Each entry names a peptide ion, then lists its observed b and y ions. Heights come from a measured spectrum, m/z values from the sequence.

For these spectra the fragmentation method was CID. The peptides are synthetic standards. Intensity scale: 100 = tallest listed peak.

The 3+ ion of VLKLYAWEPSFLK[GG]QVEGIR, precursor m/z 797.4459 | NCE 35
288.203/3 (y(2)), 341.255/8 (b(3)), 345.224/34 (y(3)), 437.763/5 (b(7)(2+)), 454.339/31 (b(4)), 472.270/23 (y(7)(2+)), 474.267/34 (y(4)), 502.284/2 (b(8)(2+))
528.812/11 (y(8)(2+)), 550.811/2 (b(9)(2+)), 573.336/35 (y(5)), 602.346/10 (y(9)(2+)), 617.402/24 (b(5)), 645.862/8 (y(10)(2+)), 667.861/6 (b(11)(2+)), 688.439/32 (b(6))
694.388/100 (y(11)(2+)), 701.394/53 (y(6)), 724.403/6 (b(12)(2+)), 758.910/44 (y(12)(2+)), 845.472/12 (b(13)(2+)), 851.949/20 (y(13)(2+)), 874.519/33 (b(7)), 887.468/51 (y(14)(2+))
909.501/14 (b(14)(2+)), 943.532/33 (y(7)), 959.035/8 (b(15)(2+)), 968.999/42 (y(15)(2+)), 1003.561/58 (b(8)), 1023.557/24 (b(16)(2+)), 1025.542/31 (y(16)(2+)), 1052.067/5 (b(17)(2+))
1056.616/17 (y(8)), 1089.589/49 (y(17)(2+)), 1100.614/3 (b(9)), 1108.609/28 (b(18)(2+)), 1146.131/1 (y(18)(2+)), 1187.646/6 (b(10)), 1203.684/5 (y(9)), 1290.716/3 (y(10))
1334.714/8 (b(11)), 1387.769/19 (y(11)), 1447.798/6 (b(12)), 1516.812/2 (y(12))

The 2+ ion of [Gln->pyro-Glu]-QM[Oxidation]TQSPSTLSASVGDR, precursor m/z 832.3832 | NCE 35
259.075/2 (b(2)), 290.146/2 (y(2)), 347.167/33 (y(3)), 360.122/3 (b(3)), 446.236/13 (y(4)), 488.181/7 (b(4)), 533.268/51 (y(5)), 545.280/2 (y(11)(2+))
575.213/42 (b(5)), 588.796/3 (y(12)(2+)), 604.305/28 (y(6)), 652.826/5 (y(13)(2+)), 672.266/1 (b(6)), 691.337/100 (y(7)), 703.350/12 (y(14)(2+)), 759.298/7 (b(7))
776.867/3 (y(15)(2+)), 804.421/25 (y(8)), 860.345/3 (b(8)), 905.469/10 (y(9)), 973.430/25 (b(9)), 992.501/3 (y(10)), 1060.462/16 (b(10)), 1089.553/79 (y(11))
1131.499/10 (b(11)), 1176.585/35 (y(12)), 1218.531/6 (b(12)), 1317.599/6 (b(13)), 1374.621/2 (b(14)), 1489.647/2 (b(15))

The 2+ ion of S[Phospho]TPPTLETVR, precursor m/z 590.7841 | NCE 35
375.235/3 (y(3)), 456.761/100 (y(8)(2+)), 504.278/4 (y(4)), 617.362/2 (y(5)), 677.291/1 (b(6)), 815.462/4 (y(7)), 912.515/1 (y(8))

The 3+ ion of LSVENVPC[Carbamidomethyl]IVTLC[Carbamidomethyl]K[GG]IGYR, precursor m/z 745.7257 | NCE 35
338.182/5 (y(2)), 395.204/12 (y(3)), 429.234/4 (b(4)), 455.732/2 (y(6)(2+)), 508.288/10 (y(4)), 512.274/5 (y(7)(2+)), 543.277/3 (b(5)), 562.798/3 (y(8)(2+))
612.332/9 (y(9)(2+)), 642.346/14 (b(6)), 668.874/2 (y(10)(2+)), 750.426/2 (y(5)), 797.416/100 (y(12)(2+)), 846.950/30 (y(13)(2+)), 864.445/2 (b(14)(2+)), 899.429/2 (b(8))
903.971/24 (y(14)(2+)), 910.456/11 (y(6)), 920.987/1 (b(15)(2+)), 968.493/49 (y(15)(2+)), 1012.513/2 (b(9)), 1018.027/32 (y(16)(2+)), 1023.540/4 (y(7)), 1061.543/11 (y(17)(2+))
1111.582/2 (b(10)), 1124.588/7 (y(8)), 1223.656/4 (y(9)), 1593.824/2 (y(12))

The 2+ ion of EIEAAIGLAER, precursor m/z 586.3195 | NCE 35
175.119/2 (y(1)), 243.134/3 (b(2)), 304.162/12 (y(2)), 365.216/1 (y(7)(2+)), 372.177/3 (b(3)), 375.199/29 (y(3)), 400.735/1 (y(8)(2+)), 443.214/3 (b(4))
465.256/5 (y(9)(2+)), 488.283/14 (y(4)), 514.251/17 (b(5)), 545.304/100 (y(5)), 627.335/21 (b(6)), 658.388/44 (y(6)), 684.356/8 (b(7)), 729.425/23 (y(7))
797.440/9 (b(8)), 800.462/13 (y(8)), 868.477/6 (b(9)), 929.505/17 (y(9)), 997.520/3 (b(10))

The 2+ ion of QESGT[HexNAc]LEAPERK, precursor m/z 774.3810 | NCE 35
258.108/1 (b(2)), 303.214/25 (y(2)), 345.140/2 (b(3)), 402.162/4 (b(4)), 432.257/3 (y(3)), 529.309/49 (y(4)), 600.346/100 (y(5)), 602.314/3 (y(9)(2+))
645.830/44 (y(10)(2+)), 701.328/22 (b(11)(2+)), 706.289/4 (b(5)), 710.352/18 (y(11)(2+)), 729.389/21 (y(6)), 842.473/9 (y(7)), 948.416/4 (b(7)), 1019.453/3 (b(8))
1203.622/6 (y(9)), 1245.548/13 (b(10)), 1290.654/7 (y(10)), 1419.696/2 (y(11))

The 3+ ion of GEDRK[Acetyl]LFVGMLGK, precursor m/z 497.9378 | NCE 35
159.113/1 (y(3)(2+)), 187.071/4 (b(2)), 204.134/5 (y(2)), 302.098/11 (b(3)), 314.656/4 (b(5)(2+)), 317.218/5 (y(3)), 371.198/84 (b(6)(2+)), 376.212/28 (y(7)(2+))
432.754/4 (y(8)(2+)), 444.732/100 (b(7)(2+)), 448.259/10 (y(4)), 458.199/5 (b(4)), 505.280/89 (y(5)), 522.777/9 (b(9)(2+)), 588.298/7 (b(10)(2+)), 595.858/16 (y(10)(2+))
604.349/74 (y(6)), 628.305/7 (b(5)), 644.840/14 (b(11)(2+)), 653.371/17 (y(11)(2+)), 673.350/5 (b(12)(2+)), 741.389/27 (b(6)), 751.417/62 (y(7)), 864.501/2 (y(8))
888.457/14 (b(7)), 1044.547/1 (b(9))

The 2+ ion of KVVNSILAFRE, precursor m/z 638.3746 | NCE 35
228.171/4 (b(2)), 304.162/9 (y(2)), 327.239/7 (b(3)), 377.745/1 (b(7)(2+)), 441.282/4 (b(4)), 451.230/19 (y(3)), 522.267/38 (y(4)), 524.793/2 (y(9)(2+))
528.314/4 (b(5)), 564.848/24 (b(10)(2+)), 574.327/18 (y(10)(2+)), 635.351/1 (y(5)), 748.435/28 (y(6)), 754.482/14 (b(7)), 825.519/10 (b(8)), 835.467/34 (y(7))
949.510/56 (y(8)), 972.588/8 (b(9)), 1048.579/100 (y(9)), 1147.647/41 (y(10))

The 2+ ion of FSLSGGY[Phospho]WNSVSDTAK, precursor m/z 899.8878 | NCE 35
319.198/12 (y(3)), 348.192/2 (b(3)), 411.204/2 (y(8)(2+)), 434.225/10 (y(4)), 435.224/12 (b(4)), 492.245/3 (b(5)), 504.243/2 (y(9)(2+)), 521.257/84 (y(5))
549.267/3 (b(6)), 620.325/26 (y(6)), 625.758/2 (y(10)(2+)), 654.269/5 (y(11)(2+)), 682.780/11 (y(12)(2+)), 707.357/49 (y(7)), 726.296/68 (y(13)(2+)), 782.838/61 (y(14)(2+))
792.296/24 (b(7)), 821.400/47 (y(8)), 826.354/10 (y(15)(2+)), 978.376/14 (b(8)), 1007.479/81 (y(9)), 1092.419/17 (b(9)), 1179.451/6 (b(10)), 1250.509/29 (y(10))
1278.519/22 (b(11)), 1307.530/51 (y(11)), 1364.552/100 (y(12)), 1365.551/37 (b(12)), 1451.584/54 (y(13)), 1480.578/11 (b(13)), 1564.668/5 (y(14)), 1581.626/3 (b(14))
1651.700/3 (y(15)), 1652.663/7 (b(15))